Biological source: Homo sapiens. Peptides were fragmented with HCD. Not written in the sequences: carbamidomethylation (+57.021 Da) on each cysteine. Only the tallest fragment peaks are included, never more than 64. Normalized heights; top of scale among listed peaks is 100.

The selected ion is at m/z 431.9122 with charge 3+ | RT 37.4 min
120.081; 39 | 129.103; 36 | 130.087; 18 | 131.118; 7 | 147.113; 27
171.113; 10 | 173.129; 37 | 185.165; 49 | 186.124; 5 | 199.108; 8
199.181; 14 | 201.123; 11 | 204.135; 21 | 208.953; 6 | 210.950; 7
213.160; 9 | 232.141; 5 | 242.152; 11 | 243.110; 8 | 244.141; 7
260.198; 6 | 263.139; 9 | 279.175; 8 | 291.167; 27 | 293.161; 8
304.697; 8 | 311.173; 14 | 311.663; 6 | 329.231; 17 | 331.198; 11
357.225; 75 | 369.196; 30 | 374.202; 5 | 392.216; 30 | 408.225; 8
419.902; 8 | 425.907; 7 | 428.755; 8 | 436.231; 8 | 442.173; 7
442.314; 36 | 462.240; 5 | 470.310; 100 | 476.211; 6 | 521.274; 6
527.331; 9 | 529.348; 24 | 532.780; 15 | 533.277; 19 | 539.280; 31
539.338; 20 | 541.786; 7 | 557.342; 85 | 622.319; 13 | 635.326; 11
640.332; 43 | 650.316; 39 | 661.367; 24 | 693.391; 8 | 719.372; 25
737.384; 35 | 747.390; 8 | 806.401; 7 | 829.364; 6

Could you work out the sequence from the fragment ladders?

The precursor appears at m/z 431.9122 with charge 3+; its neutral mass is 1292.715 Da.

y series, C-terminal end first, starting from the mass of water plus a proton (19.018):
y1 147.113: +128.095 = K
y2 204.135: +57.022 = G
y3 291.167: +87.032 = S
y4 392.216: +101.049 = T
y5 539.280: +147.064 = F
y6 640.332: +101.052 = T
y7 737.384: +97.052 = P
The gap from the last y ion to the whole peptide (MH+) is 556.34, which corresponds to a gap that this step does not resolve

b ions, from the N-terminus, starting at a proton (1.007):
b2 244.141: +243.134 = a gap, perhaps D + K, or R + S
b3 357.225: +113.084 = L/I
b4 470.310: +113.085 = L/I
b5 557.342: +87.032 = S

These singly charged ions give only part of the sequence: {243.134}LLSPTFTSGK. Mass does not tell L from I, so L stands for either.

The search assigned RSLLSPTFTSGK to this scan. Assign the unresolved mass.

243.134: RS, 243.133 by calculation
Whole peptide: calculated 1292.709 Da, measured 1292.715.

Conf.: confident
Annotated peaks:
y1+ 147.113
y2+ 204.135
y3+ 291.167
y4+ 392.216
y5+ 539.280
y6+ 640.332
y7+ 737.384
y7++ 369.196
b2+ 244.141
b3+ 357.225
b4+ 470.310
b5+ 557.342
b5++ 279.175
y1-H2O+ 129.103
y1-NH3+ 130.087
y2-H2O+ 186.124
y4-H2O+ 374.202
y5-H2O+ 521.274
y6-H2O+ 622.319
y6-H2O++ 311.663
y7-H2O+ 719.372
y8-H2O+ 806.401
a3+ 329.231
a4+ 442.314
a5+ 529.348
prec-H2O+++ 425.907
internal PT-CO 171.113
internal SL-CO 173.129
internal PT 199.108
internal SL 201.123
imm F 120.081